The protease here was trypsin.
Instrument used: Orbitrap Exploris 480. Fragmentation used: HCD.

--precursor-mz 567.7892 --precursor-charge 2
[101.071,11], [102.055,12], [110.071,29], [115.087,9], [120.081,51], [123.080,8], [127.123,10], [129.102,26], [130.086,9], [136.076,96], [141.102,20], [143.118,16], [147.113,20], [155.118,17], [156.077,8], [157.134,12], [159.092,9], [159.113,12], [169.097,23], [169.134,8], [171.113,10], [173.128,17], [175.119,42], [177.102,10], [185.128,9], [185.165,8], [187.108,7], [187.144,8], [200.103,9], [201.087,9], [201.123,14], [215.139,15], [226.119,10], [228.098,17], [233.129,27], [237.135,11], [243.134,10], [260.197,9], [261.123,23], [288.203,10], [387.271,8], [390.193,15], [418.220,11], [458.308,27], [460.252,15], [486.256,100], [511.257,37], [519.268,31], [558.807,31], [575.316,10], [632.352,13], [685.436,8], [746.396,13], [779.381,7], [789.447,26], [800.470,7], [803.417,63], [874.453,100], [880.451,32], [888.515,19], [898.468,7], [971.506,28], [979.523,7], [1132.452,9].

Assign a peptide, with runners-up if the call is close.
  YPAGNITGWR (0.99)

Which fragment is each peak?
{"136.076": "imm Y", "141.102": "int. PA-CO", "159.092": "imm W", "169.097": "int. PA", "175.119": "y1", "187.144": "int. IT-CO", "215.139": "int. IT", "226.119": "int. PAG", "233.129": "a2", "261.123": "b2", "418.220": "y3", "486.256": "y9²⁺", "519.268": "y4", "632.352": "y5", "746.396": "y6", "803.417": "y7", "874.453": "y8", "971.506": "y9"}

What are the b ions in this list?
b2.

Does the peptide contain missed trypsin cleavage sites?
The peptide contains none.